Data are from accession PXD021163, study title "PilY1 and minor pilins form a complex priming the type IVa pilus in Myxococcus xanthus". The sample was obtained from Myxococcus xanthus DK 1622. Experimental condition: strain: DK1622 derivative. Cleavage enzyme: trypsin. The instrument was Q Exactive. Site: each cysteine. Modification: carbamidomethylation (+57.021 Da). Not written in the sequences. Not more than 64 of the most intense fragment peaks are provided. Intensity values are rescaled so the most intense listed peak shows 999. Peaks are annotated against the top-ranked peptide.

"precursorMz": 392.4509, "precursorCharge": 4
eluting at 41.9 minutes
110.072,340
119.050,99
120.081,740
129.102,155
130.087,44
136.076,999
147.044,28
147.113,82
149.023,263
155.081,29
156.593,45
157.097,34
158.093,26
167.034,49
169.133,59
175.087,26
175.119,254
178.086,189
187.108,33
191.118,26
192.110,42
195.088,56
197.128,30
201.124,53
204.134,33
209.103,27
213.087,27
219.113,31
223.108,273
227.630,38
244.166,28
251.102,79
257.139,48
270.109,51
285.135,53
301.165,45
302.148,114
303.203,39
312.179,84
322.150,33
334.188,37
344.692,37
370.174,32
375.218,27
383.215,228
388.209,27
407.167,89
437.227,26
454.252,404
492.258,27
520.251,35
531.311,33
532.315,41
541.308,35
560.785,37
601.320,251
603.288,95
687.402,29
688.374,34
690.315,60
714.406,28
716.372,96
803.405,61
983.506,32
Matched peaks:
y1	175.12
y2	312.18
y2^2+	156.59
y3	383.22
y3^2+	192.11
y4	454.25
y4^2+	227.63
y5	601.32
y5^2+	301.17
y6	714.41
y9	983.51
y9^2+	492.26
y10^2+	560.79
b2	251.10
y1-NH3	158.09
y4-NH3	437.23
a2	223.11
int GP	155.08
int PV-CO	169.13
int FA-CO	191.12
int HG	195.09
int PV	197.13
int AH	209.10
int PD	213.09
int FA	219.11
int GPD	270.11
int PVH	334.19
int HGPD	407.17
int PVHGPD	603.29
imm. H	110.07
imm. F	120.08
imm. Y	136.08
Interpretation: YSPVHGPDIFAAHR
Est. probability: 0.99
PTMs: none
Formula: C72H103N21O19
Explained intensity: 70%
Bonds covered: 9 of 13